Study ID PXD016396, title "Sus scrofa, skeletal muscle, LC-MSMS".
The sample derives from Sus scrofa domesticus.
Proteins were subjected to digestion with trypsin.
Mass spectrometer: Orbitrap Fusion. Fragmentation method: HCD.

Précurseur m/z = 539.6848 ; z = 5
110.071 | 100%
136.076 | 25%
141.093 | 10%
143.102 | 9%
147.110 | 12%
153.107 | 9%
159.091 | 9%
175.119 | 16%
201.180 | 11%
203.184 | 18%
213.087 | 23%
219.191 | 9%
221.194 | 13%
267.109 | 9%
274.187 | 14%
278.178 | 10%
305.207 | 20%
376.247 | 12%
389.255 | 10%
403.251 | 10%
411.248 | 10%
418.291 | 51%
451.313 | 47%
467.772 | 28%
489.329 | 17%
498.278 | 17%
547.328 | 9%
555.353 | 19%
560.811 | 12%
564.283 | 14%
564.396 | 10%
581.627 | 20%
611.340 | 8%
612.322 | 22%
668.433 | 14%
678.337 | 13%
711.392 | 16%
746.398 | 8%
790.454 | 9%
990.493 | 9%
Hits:
  [iTRAQ8plex]-LHLHEWIC[Carbamidomethyl]HPDLQVNSHVR | 99%
Mods: an iTRAQ 8-plex tag on the N-terminus and carbamidomethylation on C8
Calculated monoisotopic mass: 2693.3916 Da
Share of listed intensity explained: 57%
Backbone bonds with an ion: 13 of 18
Observed mass: 2693.388 Da
Ion assignments: 110.071 (immonium H); 159.091 (immonium W); 175.119 (y1+); 213.087 (internal-PD); 267.109 (internal-HE); 274.187 (y2+); 278.178 (b2++); 403.251 (b4++); 411.248 (y3+); 418.291 (b1+); 467.772 (b5++); 498.278 (y4+); 555.353 (b2+); 560.811 (b6++); 581.627 (b11+++); 612.322 (y5+); 668.433 (b3+); 711.392 (y6+)